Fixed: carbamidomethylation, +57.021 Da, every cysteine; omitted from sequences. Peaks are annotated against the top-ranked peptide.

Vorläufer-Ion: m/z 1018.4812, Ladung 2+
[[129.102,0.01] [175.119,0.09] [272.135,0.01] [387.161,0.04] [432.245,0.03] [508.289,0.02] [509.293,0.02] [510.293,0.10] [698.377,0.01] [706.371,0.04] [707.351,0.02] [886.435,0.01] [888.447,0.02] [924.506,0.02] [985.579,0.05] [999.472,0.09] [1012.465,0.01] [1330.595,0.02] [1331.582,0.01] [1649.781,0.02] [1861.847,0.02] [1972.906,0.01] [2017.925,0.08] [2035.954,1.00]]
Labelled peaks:
175.119,y1 +R
706.371,y6
1649.781,y16
272.135,b2 +RD
387.161,b3 +D
1330.595,b13
1861.847,b18
2035.954,precursor
Possible peptides:
1) RDDANAPSTSTVDTTITDR, toss-up, 60%
2) none of these, toss-up, 40%

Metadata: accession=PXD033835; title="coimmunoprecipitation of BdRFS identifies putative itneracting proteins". Species sampled: Brachypodium distachyon. Co-IP eluates run briefly on 12.5% SDS-PAGE, excised as single band, reduced, alkylated, in-gel trypsin digested; nanoLC on C18 PepMap 25 cm, 30 min gradient; Q Exactive HF-X top-15 DDA with HCD. Sample details: material: leaf; health: healthy; extract: co-immunoprecipitation eluate, in-gel trypsin digest. Proteins were proteolysed with trypsin. Peaks come from MaxQuant's processed lists, in which most multiply charged fragments are given as 1+.